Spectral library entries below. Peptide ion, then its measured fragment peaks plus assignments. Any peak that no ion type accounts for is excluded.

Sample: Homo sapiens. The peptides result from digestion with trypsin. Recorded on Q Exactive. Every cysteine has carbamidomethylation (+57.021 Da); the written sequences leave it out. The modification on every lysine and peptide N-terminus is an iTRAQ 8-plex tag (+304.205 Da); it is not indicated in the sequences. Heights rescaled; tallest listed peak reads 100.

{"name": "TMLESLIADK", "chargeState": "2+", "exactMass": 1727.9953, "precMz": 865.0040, "masses": [451.315, 406.257, 537.299, 650.384, 779.424, 637.381, 961.528, 979.545, 519.286, 848.440, 566.347, 750.467, 1278.694, 1092.623, 104.053], "heights": [100, 33, 27, 27, 26, 24, 19, 17, 16, 15, 13, 13, 13, 12, 10], "label": ["y1+", "b1+", "b2+", "b3+", "b4+", "y3+", "b6-H2O+", "b6+", "b2-H2O+", "b5-H2O+", "y2+", "y4+", "b9+", "b7+", "imm(M)"]}
Reliability: confident

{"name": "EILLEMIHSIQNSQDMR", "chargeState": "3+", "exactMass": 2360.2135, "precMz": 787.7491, "masses": [110.072, 306.160, 902.546, 660.423, 1078.484, 547.337, 434.253, 1033.584, 773.505, 225.098, 175.119, 305.209, 1215.557, 104.053, 676.881, 861.355, 243.133, 242.150, 1146.660, 991.455, 102.056, 878.382, 243.109, 251.147, 1060.481, 289.132], "heights": [100, 61, 46, 36, 35, 33, 32, 26, 23, 16, 16, 16, 15, 9, 8, 8, 7, 7, 7, 7, 6, 6, 5, 5, 5, 4], "label": ["imm(H)", "y2+", "b5+", "b3+", "y9+", "b2+", "b1+", "b6+", "b4+", "internal-HS", "y1+", "cleaved tag", "y10+", "imm(M)", "b9-H2O++", "y7-NH3+", "internal-LE", "internal-IQ", "b7+", "y8+", "imm(E)", "y7+", "internal-QN", "internal-IH", "y9-H2O+", "y2-NH3+"]}
Reliability: fairly confident

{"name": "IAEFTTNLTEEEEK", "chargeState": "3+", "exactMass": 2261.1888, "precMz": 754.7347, "masses": [618.373, 418.293, 451.315, 765.442, 489.330, 580.359, 1081.580, 241.082, 709.400, 866.489, 305.209, 231.096, 838.441, 949.520, 102.055, 203.103, 259.092, 848.481, 562.348, 1068.537, 216.098, 185.092, 390.299, 213.087, 691.391, 737.448, 820.433, 200.139, 590.379, 1063.568, 228.133, 215.139, 201.087], "heights": [100, 78, 71, 56, 43, 42, 36, 30, 28, 26, 25, 24, 23, 22, 20, 19, 18, 18, 17, 17, 15, 13, 12, 11, 11, 9, 9, 9, 8, 8, 6, 6, 6], "label": ["b3+", "b1+", "y1+", "b4+", "b2+", "y2+", "b7+", "internal-EE-H2O", "y3+", "b5+", "cleaved tag", "internal-TE", "y4+", "b6-H2O+", "imm(E)", "internal-TT", "internal-EE", "b5-H2O+", "y2-H2O+", "y6+", "internal-TN", "internal-TT-H2O", "a1+", "internal-TE-H2O", "y3-H2O+", "a4+", "y4-H2O+", "internal-NL-CO", "a3+", "b7-H2O+", "internal-NL", "internal-LT", "internal-AE"]}
Reliability: confident

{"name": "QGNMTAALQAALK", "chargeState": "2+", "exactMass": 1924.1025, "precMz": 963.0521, "masses": [451.315, 433.267, 978.495, 305.209, 564.398, 604.338, 907.457, 1091.580, 735.371, 635.437, 836.417, 706.474, 1219.634, 405.271, 1290.666, 1361.698, 707.376, 818.401, 101.071, 490.295], "heights": [100, 63, 42, 36, 29, 28, 24, 23, 17, 16, 15, 14, 13, 12, 11, 9, 9, 9, 8, 8], "label": ["y1+", "b1+", "b7+", "cleaved tag", "y2+", "b3+", "b6+", "b8+", "b4+", "y3+", "b5+", "y4+", "b9+", "a1+", "b10+", "b11+", "a4+", "b5-H2O+", "imm(Q)", "b2+"]}
Reliability: confident

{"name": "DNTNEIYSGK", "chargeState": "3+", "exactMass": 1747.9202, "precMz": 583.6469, "masses": [136.076, 451.315, 878.414, 595.370, 420.236, 305.209, 508.337, 102.055, 758.432, 749.367, 534.278, 635.324], "heights": [100, 88, 63, 46, 46, 44, 41, 38, 35, 32, 22, 15], "label": ["imm(Y)", "y1+", "b5+", "y3+", "b1+", "cleaved tag", "y2+", "imm(E)", "y4+", "b4+", "b2+", "b3+"]}
Reliability: confident

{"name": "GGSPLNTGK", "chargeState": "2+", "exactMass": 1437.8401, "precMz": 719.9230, "masses": [506.286, 609.385, 362.231, 419.254, 478.290, 488.276, 508.338, 716.425, 451.317, 305.210, 933.566, 830.461, 723.427, 711.414, 325.187, 585.329, 988.524, 710.919], "heights": [100, 73, 72, 54, 52, 46, 39, 38, 38, 33, 25, 21, 16, 11, 11, 10, 9, 9], "label": ["b3+", "y3+", "b1+", "b2+", "a3+", "b3-H2O+", "y2+", "b5+", "y1+", "cleaved tag", "y6+", "b6+", "y4+", "prec-NH3++", "internal-PLN", "b4-H2O+", "b8+", "prec-H2O++"]}
Reliability: confident